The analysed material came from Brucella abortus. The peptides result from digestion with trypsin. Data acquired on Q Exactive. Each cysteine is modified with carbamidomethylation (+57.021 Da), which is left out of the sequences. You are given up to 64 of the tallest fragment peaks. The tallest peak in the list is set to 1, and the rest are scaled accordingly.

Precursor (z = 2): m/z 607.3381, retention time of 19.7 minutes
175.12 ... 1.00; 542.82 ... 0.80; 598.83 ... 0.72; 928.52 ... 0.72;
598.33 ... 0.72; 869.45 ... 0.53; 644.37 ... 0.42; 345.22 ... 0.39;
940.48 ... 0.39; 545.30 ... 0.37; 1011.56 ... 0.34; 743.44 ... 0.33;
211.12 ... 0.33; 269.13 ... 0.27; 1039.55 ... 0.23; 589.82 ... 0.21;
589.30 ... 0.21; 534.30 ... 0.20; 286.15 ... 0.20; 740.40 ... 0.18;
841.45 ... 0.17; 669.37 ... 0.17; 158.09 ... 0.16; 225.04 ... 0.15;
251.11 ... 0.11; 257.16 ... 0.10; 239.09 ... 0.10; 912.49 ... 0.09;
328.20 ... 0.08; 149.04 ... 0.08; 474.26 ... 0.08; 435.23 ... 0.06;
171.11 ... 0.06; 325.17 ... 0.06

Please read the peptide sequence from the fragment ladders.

The precursor, m/z 607.3381 with charge state 2+, has neutral mass 1212.662 Da.

Reading the y ions from the C-terminus, with water plus a proton (19.018) as the start:
y1 175.12: +156.10 = R
y3 345.22: +170.10 = possibly A + V, or G + L/I
y4 474.26: +129.04 = E
y5 545.30: +71.04 = A
y6 644.37: +99.07 = V
y7 743.44: +99.07 = V
y9 928.52: +185.08 = possibly A + N, or G + Q
End of the y ladder to MH+: 285.15 = possibly E + R, or V + W

b-ion series, N-terminus onward, starting at 1.007 (a proton):
b2 286.15: +285.14 = possibly E + R, or V + W
b? 669.37: +383.22 = a stretch of undetermined residues
b? 740.40: +71.03 = A
b? 869.45: +129.05 = E
b? 940.48: +71.03 = A
b? 1039.55: +99.07 = V
Delta (MH+ - H2O - last b): 156.11 = R

So far the sequence reads [gap 285.14][gap 185.08]VVAEAVR, with masses in place of the unread parts.

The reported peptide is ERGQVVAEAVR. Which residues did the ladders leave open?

ER weighs 285.144, for the gap of 285.14.
GQ weighs 185.080, for the gap of 185.08.
Peptide mass: 1212.657 Da (calculated).

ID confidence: 0.99
Peaks accounted for:
  158.09 y1-NH3+
  171.11 int(VA)
  175.12 y1+
  257.16 y2-NH3+
  269.13 b2-NH3+
  286.15 b2+
  325.17 b3-H2O+
  328.20 y3-NH3+
  345.22 y3+
  435.23 b8++
  474.26 y4+
  534.30 y10-NH3++
  542.82 y10++
  545.30 y5+
  598.33 precursor-H2O++
  598.83 precursor-NH3++
  644.37 y6+
  669.37 b6+
  740.40 b7+
  743.44 y7+
  841.45 a8+
  869.45 b8+
  912.49 a9+
  928.52 y9+
  940.48 b9+
  1011.56 a10+
  1039.55 b10+